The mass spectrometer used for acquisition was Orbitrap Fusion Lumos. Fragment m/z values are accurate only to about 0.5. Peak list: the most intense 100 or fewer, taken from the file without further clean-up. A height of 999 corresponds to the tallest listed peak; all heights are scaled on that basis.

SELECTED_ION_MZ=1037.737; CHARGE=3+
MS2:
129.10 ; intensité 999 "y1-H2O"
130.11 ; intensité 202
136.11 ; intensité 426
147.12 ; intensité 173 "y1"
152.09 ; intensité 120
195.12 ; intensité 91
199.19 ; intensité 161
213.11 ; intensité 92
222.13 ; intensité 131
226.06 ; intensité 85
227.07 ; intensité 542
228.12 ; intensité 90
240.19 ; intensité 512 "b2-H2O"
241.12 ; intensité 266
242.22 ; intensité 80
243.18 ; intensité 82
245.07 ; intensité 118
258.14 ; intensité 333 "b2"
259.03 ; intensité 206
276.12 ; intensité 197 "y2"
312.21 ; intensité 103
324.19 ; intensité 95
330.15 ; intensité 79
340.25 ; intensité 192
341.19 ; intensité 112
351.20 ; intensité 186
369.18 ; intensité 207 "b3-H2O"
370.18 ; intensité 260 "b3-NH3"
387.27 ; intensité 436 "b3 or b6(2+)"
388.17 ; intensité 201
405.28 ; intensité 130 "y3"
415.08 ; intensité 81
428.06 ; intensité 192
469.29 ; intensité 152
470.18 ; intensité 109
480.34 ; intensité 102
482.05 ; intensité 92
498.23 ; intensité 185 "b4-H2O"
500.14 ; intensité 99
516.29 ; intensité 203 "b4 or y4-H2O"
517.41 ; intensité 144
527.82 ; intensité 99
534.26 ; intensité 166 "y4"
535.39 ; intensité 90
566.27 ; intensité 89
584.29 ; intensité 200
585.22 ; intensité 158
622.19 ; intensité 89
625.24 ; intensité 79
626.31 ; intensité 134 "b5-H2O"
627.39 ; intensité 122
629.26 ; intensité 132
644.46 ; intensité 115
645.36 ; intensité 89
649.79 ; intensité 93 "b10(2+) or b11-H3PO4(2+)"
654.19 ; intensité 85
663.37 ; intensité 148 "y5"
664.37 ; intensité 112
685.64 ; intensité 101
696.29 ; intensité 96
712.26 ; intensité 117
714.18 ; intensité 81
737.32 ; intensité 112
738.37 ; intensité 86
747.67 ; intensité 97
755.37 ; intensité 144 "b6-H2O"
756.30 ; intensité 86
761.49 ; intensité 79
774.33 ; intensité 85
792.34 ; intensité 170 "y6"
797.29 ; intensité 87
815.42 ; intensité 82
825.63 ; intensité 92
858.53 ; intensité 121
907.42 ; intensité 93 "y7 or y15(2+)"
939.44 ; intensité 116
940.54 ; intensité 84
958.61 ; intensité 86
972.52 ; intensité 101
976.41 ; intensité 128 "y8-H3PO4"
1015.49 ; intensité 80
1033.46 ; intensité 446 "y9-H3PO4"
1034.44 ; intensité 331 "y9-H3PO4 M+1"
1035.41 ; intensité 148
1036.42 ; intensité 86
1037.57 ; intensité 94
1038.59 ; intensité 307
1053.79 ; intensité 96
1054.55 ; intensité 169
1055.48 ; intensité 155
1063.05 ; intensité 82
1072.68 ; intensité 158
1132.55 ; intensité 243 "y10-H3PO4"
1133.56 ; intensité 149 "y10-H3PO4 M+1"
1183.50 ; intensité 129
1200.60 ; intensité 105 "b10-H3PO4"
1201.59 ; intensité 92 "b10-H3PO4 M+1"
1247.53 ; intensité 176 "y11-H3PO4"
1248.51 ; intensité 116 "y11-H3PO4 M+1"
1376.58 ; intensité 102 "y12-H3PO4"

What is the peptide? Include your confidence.
1. EKEEKES[+79.9663]DDKPEIEDVGS[+79.9663]DEEEEEK	0.99

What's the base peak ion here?
It is y1-H2O at m/z 129.10: the last residue (K), charge 1+ after loss of water.

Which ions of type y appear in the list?
y1, y2, y3, y4, y5 and y6.